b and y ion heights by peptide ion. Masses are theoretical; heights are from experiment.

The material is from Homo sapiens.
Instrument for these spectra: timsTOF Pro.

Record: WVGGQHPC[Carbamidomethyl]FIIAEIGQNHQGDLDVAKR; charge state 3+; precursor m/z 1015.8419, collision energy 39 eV
286.155 | 30 <b2>
303.214 | 33 <y2>
473.319 | 100 <y4>
528.257 | 23 <b5>
588.346 | 34 <y5>
626.823 | 65 <y11 2+>
648.321 | 57 <b11 2+>
665.315 | 45 <b6>
701.430 | 60 <y6>
748.361 | 8 <b13 2+>
775.905 | 31 <y14 2+>
840.427 | 69 <y15 2+>
875.945 | 21 <y16 2+>
1173.048 | 40 <b21 2+>
1191.105 | 22 <y21 2+>

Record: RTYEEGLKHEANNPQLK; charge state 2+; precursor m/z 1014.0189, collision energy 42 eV
485.308 | 30 <y4>
550.262 | 100 <b4>
713.394 | 23 <y6>
784.431 | 49 <y7>
1050.533 | 28 <y9>
1348.733 | 51 <y12>

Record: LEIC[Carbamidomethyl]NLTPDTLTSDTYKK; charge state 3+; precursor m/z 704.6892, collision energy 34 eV
243.134 | 25 <b2>
275.208 | 55 <y2>
356.218 | 13 <b3>
371.193 | 69 <y6 2+>
421.716 | 35 <y7 2+>
438.271 | 30 <y3>
516.249 | 75 <b4>
528.782 | 53 <y9 2+>
539.319 | 46 <y4>
586.296 | 72 <y10 2+>
630.292 | 68 <b5>
634.822 | 100 <y11 2+>
654.346 | 38 <y5>
685.346 | 55 <y12 2+>
741.378 | 69 <y6>
741.888 | 85 <y13 2+>
743.376 | 37 <b6>
798.909 | 11 <y14 2+>
842.425 | 62 <y7>
844.423 | 60 <b7>
878.925 | 75 <y15 2+>
935.467 | 38 <y16 2+>
955.509 | 56 <y8>
999.988 | 84 <y17 2+>
1056.503 | 14 <b9>
1056.557 | 26 <y9>
1171.584 | 27 <y10>
1268.637 | 63 <y11>
1270.635 | 26 <b11>
1369.685 | 22 <y12>
1371.682 | 26 <b12>

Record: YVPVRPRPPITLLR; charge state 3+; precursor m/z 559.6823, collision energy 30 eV
263.139 | 10 <b2>
288.203 | 33 <y2>
405.266 | 42 <y7 2+>
434.761 | 26 <b7 2+>
502.335 | 36 <y4>
531.843 | 41 <y9 2+>
588.356 | 49 <b10 2+>
615.361 | 26 <b5>
615.419 | 39 <y5>
638.880 | 78 <b11 2+>
659.427 | 28 <y11 2+>
695.422 | 33 <b12 2+>
707.954 | 100 <y12 2+>
712.472 | 29 <y6>
751.964 | 22 <b13 2+>
757.488 | 47 <y13 2+>
809.524 | 32 <y7>
868.515 | 9 <b7>
965.625 | 15 <y8>

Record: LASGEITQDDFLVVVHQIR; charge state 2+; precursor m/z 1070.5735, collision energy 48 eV
416.262 | 41 <y3>
458.225 | 73 <b5>
553.320 | 73 <y4>
751.457 | 17 <y6>
850.526 | 41 <y7>
915.442 | 84 <b9>
963.610 | 17 <y8>
1177.537 | 73 <b11>
1389.690 | 56 <b13>
1682.922 | 100 <y14>

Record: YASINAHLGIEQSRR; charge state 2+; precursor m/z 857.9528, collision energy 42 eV
322.140 | 38 <b3>
331.220 | 100 <y2>
675.353 | 35 <y5>
757.363 | 70 <b7>
788.437 | 41 <y6>
927.468 | 70 <b9>
1040.552 | 14 <b10>
1384.686 | 69 <b13>

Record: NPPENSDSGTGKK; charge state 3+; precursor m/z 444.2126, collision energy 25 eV
332.229 | 82 <y3>
346.682 | 80 <y7 2+>
433.277 | 50 <y4>
438.198 | 55 <b4>
447.220 | 59 <y9 2+>
490.298 | 43 <y5>
511.741 | 37 <y10 2+>
552.241 | 69 <b5>
560.267 | 99 <y11 2+>
577.330 | 100 <y6>
608.794 | 50 <y12 2+>
692.357 | 35 <y7>
754.300 | 25 <b7>
779.389 | 90 <y8>
893.432 | 21 <y9>
1022.475 | 69 <y10>
1119.528 | 26 <y11>

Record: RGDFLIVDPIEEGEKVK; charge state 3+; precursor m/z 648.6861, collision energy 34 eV
329.157 | 18 <b3>
351.700 | 36 <b6 2+>
374.276 | 29 <y3>
401.235 | 33 <b7 2+>
476.225 | 67 <b4>
503.319 | 16 <y4>
507.274 | 11 <b9 2+>
514.785 | 40 <y9 2+>
560.340 | 10 <y5>
572.298 | 12 <y10 2+>
589.309 | 83 <b5>
621.832 | 27 <y11 2+>
678.374 | 10 <y12 2+>
689.383 | 43 <y6>
702.393 | 100 <b6>
801.462 | 23 <b7>
818.425 | 47 <y7>
899.473 | 11 <b16 2+>
916.489 | 36 <b8>
931.509 | 33 <y8>
1013.541 | 13 <b9>
1028.562 | 29 <y9>
1126.625 | 15 <b10>
1143.589 | 10 <y10>

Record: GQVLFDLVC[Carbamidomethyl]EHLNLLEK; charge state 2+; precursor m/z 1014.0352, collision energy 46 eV
276.155 | 65 <y2>
285.156 | 97 <b3>
389.239 | 69 <y3>
398.240 | 59 <b4>
502.324 | 72 <y4>
545.308 | 58 <b5>
616.366 | 95 <y5>
660.335 | 58 <b6>
729.451 | 58 <y6>
773.419 | 51 <b7>
866.509 | 31 <y7>
872.488 | 77 <b8>
995.552 | 51 <y8>
1155.583 | 100 <y9>
1161.561 | 31 <b10>
1254.651 | 24 <y10>
1298.620 | 25 <b11>
1367.735 | 56 <y11>
1411.704 | 27 <b12>
1482.762 | 49 <y12>
1525.747 | 51 <b13>
1629.830 | 12 <y13>

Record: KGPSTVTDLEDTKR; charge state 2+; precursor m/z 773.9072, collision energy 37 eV
404.262 | 100 <y3>
519.289 | 45 <y4>
570.325 | 81 <b6>
648.331 | 91 <y5>
671.372 | 94 <b7>
761.415 | 47 <y6>
876.442 | 100 <y7>
977.490 | 40 <y8>
1028.526 | 42 <b10>
1076.558 | 19 <y9>
1143.553 | 19 <b11>
1177.606 | 74 <y10>
1264.638 | 43 <y11>
1418.712 | 19 <y13>

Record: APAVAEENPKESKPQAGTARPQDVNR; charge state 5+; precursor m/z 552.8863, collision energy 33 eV
240.134 | 65 <b3>
252.132 | 39 <y4 2+>
339.203 | 31 <b4>
388.230 | 88 <y3>
539.282 | 60 <b6>
557.292 | 69 <y10 2+>
592.810 | 49 <y11 2+>
631.316 | 17 <y5>
656.839 | 62 <y12 2+>
705.366 | 92 <y13 2+>
728.369 | 100 <y6>
769.413 | 75 <y14 2+>
877.451 | 14 <y16 2+>
941.498 | 94 <y17 2+>
990.024 | 96 <y18 2+>
1113.576 | 17 <y10>
1296.660 | 46 <y24 2+>